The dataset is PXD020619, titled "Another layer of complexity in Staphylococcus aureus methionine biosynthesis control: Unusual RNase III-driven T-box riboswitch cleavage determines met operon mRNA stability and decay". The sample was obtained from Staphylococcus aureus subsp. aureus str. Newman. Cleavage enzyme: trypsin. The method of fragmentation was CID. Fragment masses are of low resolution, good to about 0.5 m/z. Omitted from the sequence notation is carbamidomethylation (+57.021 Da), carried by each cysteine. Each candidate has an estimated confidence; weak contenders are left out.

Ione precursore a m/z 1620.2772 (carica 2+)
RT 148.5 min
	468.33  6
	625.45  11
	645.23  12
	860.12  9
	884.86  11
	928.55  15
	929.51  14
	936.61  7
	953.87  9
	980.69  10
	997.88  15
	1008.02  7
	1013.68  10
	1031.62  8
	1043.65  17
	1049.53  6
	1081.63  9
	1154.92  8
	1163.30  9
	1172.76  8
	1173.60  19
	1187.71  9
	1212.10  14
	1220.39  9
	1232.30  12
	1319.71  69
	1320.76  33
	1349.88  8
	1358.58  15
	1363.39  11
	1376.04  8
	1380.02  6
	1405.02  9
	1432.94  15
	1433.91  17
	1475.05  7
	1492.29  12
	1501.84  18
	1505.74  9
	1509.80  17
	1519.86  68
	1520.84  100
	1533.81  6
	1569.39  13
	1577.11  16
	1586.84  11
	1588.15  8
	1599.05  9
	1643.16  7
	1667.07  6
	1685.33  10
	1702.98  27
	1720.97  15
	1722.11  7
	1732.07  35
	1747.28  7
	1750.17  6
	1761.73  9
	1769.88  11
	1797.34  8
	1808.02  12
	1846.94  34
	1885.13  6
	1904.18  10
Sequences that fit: {"GGTTQAGLDTLSQYDLVSIFEDCLNAAVDR(+10.01)": "probable"}
Modifications: a heavy SILAC label on R30; Chemical formula: C131[13C]6H217N33[15N]4O51S; Precursor error: +2.2 ppm; Matched intensity: 40%; Backbone bonds with an ion: 9 of 29; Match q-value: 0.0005; Order taken from the database: G1-D9, T10-Y14, L16-V17, C23-R30
Peaks accounted for:
- 928.55: y8
- 1043.65: y9
- 1172.76: y10
- 1220.39: y21^2+
- 1319.71: y11
- 1320.76: y11 isotope
- 1432.94: y12
- 1501.84: y13-H2O
- 1519.86: y13
- 1702.98: b17-H2O
- 1720.97: b17
- 1722.11: b17 isotope
- 1732.07: y15
- 1808.02: b18
- 1846.94: y16